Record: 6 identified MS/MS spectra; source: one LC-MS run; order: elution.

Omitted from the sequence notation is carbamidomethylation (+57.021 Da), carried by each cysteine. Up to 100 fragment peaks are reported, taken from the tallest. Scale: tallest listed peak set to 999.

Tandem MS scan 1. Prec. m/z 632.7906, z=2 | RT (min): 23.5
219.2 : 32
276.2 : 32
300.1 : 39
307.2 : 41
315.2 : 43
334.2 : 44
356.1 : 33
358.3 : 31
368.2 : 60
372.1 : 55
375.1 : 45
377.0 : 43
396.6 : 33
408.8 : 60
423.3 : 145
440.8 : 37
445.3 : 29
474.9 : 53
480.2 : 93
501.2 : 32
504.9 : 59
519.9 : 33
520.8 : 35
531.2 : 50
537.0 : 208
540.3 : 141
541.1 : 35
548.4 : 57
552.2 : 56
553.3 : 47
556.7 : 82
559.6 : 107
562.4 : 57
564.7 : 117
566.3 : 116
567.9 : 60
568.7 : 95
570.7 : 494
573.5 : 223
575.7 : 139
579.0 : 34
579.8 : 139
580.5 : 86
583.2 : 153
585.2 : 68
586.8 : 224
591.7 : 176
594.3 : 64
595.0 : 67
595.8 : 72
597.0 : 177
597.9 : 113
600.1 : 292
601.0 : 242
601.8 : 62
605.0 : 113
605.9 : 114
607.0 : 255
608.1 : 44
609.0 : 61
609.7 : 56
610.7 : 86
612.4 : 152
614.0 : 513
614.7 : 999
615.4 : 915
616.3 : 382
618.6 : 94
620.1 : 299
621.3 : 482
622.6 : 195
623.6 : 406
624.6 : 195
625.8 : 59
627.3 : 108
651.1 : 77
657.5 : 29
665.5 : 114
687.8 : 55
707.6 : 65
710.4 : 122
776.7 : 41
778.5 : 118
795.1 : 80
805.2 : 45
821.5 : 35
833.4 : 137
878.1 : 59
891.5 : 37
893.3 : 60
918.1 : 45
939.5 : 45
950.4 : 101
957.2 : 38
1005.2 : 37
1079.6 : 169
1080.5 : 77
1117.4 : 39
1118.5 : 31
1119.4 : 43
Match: GQEGDIELM[+15.9949]EK (very likely, 90%)
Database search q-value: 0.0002 | Precursor neutral mass: 1263.567 Da
What each peak is: precursor-H2O++ = 623.6; b6+ = 600.1; y9+ = 1079.6; b6-NH3+ = 583.2; y3+ = 423.3; y9++ = 540.3; y6+ = 778.5; y5+ = 665.5; y8+ = 950.4; y9+ M+1 = 1080.5; b4+ = 372.1; b3+ = 315.2; y2+ = 276.2

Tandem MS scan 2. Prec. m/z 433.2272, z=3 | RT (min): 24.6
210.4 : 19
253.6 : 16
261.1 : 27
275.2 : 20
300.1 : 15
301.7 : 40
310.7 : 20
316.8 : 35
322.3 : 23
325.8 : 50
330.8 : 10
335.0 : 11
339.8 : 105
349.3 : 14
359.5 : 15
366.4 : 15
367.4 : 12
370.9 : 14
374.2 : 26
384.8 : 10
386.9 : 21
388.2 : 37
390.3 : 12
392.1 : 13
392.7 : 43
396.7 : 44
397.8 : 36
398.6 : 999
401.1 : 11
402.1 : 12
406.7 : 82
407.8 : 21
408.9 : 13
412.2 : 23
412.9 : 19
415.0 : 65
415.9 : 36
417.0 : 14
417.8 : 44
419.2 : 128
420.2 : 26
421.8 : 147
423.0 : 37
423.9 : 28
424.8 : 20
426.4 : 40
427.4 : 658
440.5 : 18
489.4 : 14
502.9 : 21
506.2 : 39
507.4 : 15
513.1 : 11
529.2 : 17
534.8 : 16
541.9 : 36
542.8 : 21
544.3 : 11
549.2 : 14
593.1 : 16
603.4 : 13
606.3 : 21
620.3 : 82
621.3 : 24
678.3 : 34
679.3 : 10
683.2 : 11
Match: AIHNIENSPFR (very likely, 95%)
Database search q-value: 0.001 | Precursor neutral mass: 1296.660 Da
What each peak is: precursor-H2O+++ = 427.4; y3+ = 419.2; b6++ = 339.8; y5+ = 620.3; b7++ = 396.7; y4+ = 506.2; b6+ = 678.3; y3+ M+1 = 420.2; y5+ M+1 = 621.3; y5++ = 310.7; y4+ M+1 = 507.4; b6+ M+1 = 679.3

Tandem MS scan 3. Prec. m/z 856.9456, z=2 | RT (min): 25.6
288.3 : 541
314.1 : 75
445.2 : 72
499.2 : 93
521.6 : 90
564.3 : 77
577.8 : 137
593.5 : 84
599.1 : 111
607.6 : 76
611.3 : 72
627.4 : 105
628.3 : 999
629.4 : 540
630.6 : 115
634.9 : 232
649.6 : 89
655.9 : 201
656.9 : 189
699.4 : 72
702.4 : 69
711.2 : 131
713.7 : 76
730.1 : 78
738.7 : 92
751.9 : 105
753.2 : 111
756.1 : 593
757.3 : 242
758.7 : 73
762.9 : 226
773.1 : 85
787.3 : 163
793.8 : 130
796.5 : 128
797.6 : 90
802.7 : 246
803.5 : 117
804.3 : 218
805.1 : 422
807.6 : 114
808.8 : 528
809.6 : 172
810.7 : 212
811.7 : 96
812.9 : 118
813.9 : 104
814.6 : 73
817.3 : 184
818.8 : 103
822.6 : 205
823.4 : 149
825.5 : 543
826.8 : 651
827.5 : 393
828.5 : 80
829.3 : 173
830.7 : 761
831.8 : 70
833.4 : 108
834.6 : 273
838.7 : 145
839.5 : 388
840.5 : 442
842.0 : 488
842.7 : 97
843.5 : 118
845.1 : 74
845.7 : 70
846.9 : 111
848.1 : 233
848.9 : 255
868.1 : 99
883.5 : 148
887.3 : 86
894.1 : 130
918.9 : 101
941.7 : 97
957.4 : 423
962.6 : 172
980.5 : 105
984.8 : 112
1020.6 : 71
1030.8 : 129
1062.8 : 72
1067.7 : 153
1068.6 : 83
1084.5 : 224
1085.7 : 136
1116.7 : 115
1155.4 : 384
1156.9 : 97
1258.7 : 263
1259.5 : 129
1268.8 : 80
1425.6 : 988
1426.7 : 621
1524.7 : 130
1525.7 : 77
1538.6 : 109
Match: SDIEIAQEAKPQDIR (near certain, 99%)
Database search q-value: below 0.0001 | Protein's organism: Eubacterium limosum | Precursor neutral mass: 1711.877 Da
What each peak is: y5+ = 628.3; b13+ = 1425.6; b13+ M+1 = 1426.7; y13++ or y6+ = 756.1; y2+ = 288.3; y5+ M+1 = 629.4; b9+ = 957.4; y7+ = 827.5; y10+ = 1155.4; precursor-H2O++ = 848.1; y11++ = 634.9; y9+ = 1084.5; b14+ = 1538.6; y7+ M+1 = 828.5; y11+ = 1268.8; y12++ = 699.4; b4+ = 445.2

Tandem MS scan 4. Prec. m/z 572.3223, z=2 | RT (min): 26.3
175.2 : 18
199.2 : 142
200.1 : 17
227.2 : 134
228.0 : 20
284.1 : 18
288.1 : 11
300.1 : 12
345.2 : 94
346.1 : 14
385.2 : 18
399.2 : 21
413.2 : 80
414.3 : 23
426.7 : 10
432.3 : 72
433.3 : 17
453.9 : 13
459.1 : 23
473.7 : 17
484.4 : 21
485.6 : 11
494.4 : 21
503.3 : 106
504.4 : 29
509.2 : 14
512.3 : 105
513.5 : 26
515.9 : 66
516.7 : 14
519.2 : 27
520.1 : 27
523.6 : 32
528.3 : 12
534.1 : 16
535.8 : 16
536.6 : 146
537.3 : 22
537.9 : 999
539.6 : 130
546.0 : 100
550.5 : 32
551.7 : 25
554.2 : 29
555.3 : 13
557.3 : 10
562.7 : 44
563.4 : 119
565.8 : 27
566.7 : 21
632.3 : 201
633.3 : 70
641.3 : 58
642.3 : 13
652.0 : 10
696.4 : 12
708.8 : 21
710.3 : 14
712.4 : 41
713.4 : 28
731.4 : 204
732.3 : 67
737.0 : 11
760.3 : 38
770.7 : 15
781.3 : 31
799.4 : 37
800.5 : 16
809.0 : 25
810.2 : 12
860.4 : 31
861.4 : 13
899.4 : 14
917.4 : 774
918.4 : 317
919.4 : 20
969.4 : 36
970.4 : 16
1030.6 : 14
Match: IIGEVEASGIR (near certain, 99%)
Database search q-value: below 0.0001 | Precursor neutral mass: 1142.630 Da
What each peak is: y9+ = 917.4; y9+ M+1 = 918.4; y7+ = 731.4; y6+ = 632.3; a2+ = 199.2; b2+ = 227.2; precursor-H2O++ = 563.4; y5+ = 503.3; b5+ = 512.3; y3+ = 345.2; b4+ = 413.2; y4+ = 432.3; y6+ M+1 = 633.3; y7+ M+1 = 732.3; y10++ = 515.9; b6+ = 641.3; b7+ = 712.4; b8+ = 799.4; b10+ = 969.4; y8+ = 860.4; b8-H2O+ = 781.3; y5+ M+1 = 504.4; a5+ = 484.4; b5-H2O+ = 494.4; y4+ M+1 = 433.3; b8+ M+1 = 800.5; b10+ M+1 = 970.4; y8+ M+1 = 861.4; b6+ M+1 = 642.3

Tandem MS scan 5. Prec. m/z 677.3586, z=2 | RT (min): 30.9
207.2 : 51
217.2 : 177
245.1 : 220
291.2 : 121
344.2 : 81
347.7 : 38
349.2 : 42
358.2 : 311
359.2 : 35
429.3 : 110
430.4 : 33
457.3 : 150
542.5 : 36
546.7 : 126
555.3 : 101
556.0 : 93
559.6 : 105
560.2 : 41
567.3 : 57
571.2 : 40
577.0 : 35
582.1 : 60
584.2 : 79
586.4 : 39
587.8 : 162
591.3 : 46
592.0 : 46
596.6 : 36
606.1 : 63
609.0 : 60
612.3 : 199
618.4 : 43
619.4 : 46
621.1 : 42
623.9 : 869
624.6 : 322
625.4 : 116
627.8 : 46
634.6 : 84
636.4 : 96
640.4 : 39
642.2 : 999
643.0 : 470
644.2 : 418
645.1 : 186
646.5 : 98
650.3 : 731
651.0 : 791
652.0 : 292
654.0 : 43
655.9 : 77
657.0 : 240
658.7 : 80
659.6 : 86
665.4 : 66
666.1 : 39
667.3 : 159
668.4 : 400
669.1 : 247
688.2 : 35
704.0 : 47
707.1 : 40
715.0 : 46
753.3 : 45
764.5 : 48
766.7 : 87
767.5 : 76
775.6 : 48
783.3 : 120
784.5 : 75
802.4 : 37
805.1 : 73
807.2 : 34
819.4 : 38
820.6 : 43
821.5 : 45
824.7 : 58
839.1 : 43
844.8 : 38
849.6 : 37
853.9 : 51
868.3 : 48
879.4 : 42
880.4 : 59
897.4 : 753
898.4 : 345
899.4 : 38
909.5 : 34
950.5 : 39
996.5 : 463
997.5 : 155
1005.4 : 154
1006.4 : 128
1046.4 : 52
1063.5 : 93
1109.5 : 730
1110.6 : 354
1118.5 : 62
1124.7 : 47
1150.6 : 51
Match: MILVNTDYISGK (near certain, 98%)
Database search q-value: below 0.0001 | Protein's organism: Eubacterium limosum | Precursor neutral mass: 1352.703 Da
What each peak is: y8+ = 897.4; y10+ = 1109.5; y9+ = 996.5; precursor-H2O++ = 668.4; y10+ M+1 = 1110.6; y8+ M+1 = 898.4; b3+ = 358.2; b2+ = 245.1; y11++ = 612.3; a2+ = 217.2; y9+ M+1 = 997.5; b4+ = 457.3; y3+ = 291.2; y7+ = 783.3; a4+ = 429.3; y10++ = 555.3; b9+ = 1063.5; y7+ M+1 = 784.5; y6-NH3+ = 665.4; y8-NH3+ = 880.4; y5+ = 567.3; b10+ = 1150.6; y8-H2O+ = 879.4; b8+ = 950.5; b3+ M+1 = 359.2

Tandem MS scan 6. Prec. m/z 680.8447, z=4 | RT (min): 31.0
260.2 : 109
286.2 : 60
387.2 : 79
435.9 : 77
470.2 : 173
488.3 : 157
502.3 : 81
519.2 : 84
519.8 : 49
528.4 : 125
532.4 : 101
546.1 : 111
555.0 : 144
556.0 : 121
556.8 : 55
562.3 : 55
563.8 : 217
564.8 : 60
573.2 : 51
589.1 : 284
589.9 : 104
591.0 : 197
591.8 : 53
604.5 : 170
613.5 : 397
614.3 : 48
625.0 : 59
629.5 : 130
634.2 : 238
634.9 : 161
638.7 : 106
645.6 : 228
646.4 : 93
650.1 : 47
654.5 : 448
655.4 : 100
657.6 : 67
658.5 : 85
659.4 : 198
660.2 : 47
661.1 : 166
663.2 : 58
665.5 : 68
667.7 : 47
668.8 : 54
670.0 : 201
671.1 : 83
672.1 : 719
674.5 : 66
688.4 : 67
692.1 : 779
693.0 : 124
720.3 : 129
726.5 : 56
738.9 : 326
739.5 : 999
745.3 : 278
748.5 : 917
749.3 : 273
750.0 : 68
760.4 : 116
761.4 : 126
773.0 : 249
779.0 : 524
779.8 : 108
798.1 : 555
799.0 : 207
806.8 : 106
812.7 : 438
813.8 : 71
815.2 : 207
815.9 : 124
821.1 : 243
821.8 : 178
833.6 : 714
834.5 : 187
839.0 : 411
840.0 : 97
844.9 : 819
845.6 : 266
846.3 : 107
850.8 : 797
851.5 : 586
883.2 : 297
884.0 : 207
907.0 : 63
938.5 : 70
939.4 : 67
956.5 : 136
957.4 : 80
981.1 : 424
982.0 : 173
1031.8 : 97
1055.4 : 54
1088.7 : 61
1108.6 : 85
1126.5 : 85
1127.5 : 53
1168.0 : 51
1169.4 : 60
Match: AVDTTGNTPVVAVLDSGVDYHHPDLK (near certain, 99%)
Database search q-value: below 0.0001 | Protein's organism: Eubacterium limosum | Precursor neutral mass: 2719.350 Da
What each peak is: y13++ = 748.5; y24+++ = 850.8; y12++ = 692.1; y15++ = 833.6; y14++ = 798.1; y22+++ = 779.0; y18+++ = 654.5; y23+++ = 812.7; y18++ = 981.1; b13++ = 613.5; y16++ = 883.2; y21+++ = 745.3; b14++ = 670.0; b7+ = 659.4; y10++ = 591.0; b5-H2O+ = 470.2; b13-H2O++ = 604.5; b14-H2O++ = 661.1; b5+ = 488.3; b10+ = 956.5; b8+ = 760.4; y2+ = 260.2; y14+++ = 532.4; y19++ = 1031.8; b12+ = 1126.5; b10+ M+1 = 957.4; b4+ = 387.2; b10-H2O+ = 938.5; y20++ = 1088.7; b3+ = 286.2; y9++ = 562.3; b11+ = 1055.4; b12+ M+1 = 1127.5; b7+ M+1 = 660.2

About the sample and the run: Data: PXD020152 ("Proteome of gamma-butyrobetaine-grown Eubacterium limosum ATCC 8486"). The sample is from Eubacterium limosum. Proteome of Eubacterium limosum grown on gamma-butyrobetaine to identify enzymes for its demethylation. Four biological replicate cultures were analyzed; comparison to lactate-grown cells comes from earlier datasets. Sample details: strain: ATCC 8486; genome: CP019962.1; material: cells; treatment: gamma-butyrobetaine as growth substrate; dose: 50 mM; medium: defined anaerobic low salt medium. Enzyme: trypsin. Data were collected on Orbitrap Fusion. Low-resolution MS/MS; allow 0.5 m/z on fragment masses.